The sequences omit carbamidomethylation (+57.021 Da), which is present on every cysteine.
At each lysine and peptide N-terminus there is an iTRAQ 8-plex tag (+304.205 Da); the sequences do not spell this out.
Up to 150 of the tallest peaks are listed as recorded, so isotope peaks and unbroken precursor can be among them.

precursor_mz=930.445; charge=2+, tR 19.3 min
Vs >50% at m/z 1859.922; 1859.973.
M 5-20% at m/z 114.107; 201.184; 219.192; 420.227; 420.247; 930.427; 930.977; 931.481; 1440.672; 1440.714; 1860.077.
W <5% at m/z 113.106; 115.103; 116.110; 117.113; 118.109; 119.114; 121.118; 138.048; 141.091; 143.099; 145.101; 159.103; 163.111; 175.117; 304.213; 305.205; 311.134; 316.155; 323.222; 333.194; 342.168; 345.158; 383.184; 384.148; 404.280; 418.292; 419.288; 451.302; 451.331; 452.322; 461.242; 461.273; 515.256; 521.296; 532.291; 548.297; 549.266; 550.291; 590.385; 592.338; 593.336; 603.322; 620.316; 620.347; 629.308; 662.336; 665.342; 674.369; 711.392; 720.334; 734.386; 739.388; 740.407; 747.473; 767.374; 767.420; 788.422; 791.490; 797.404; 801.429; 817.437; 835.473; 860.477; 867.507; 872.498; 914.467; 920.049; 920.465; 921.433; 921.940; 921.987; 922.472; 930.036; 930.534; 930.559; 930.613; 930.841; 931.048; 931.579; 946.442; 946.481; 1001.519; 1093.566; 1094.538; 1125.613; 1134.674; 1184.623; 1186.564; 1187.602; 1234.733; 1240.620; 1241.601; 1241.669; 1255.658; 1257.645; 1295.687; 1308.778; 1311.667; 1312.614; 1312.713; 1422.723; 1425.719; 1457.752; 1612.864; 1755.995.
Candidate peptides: {"N[+0.9840]EAFFSANAAAQASR": 0.90}
Mods: deamidation on N1
Formula: C73[13C]7H122N23[15N]O27
Backbone bonds with an ion: 12 of 14
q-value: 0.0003
Taxon: Arachis hypogaea
Neutral mass: 1858.875 Da
Stretches of unproven order: S6-A7, A13-S14
Peak labels:
ion	m/z
y1	175.117
y3	333.194
y4	461.242
y5	532.291
y6	603.322
y7	674.369
y8	788.422
y10	946.481
y11	1093.566
y12	1240.620
y13	1311.667
y14	1440.672
b1	420.247
b3	620.316
b4	767.374
b5	914.467
b8	1186.564
y3-NH3	316.155
y5-NH3	515.256
a2	521.296
a3	592.338
reporter	113.106
reporter	114.107
reporter	115.103
reporter	116.110
reporter	117.113
reporter	118.109
reporter	119.114
reporter	121.118

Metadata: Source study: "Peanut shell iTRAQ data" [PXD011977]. The sample comes from Arachis hypogaea. Sample details: run type: fraction series; material: shell; extract: high-pH reversed-phase peptide fraction; itraq channels: mixed treatment conditions. Enzyme: trypsin. Mass spectrometer: TripleTOF 5600.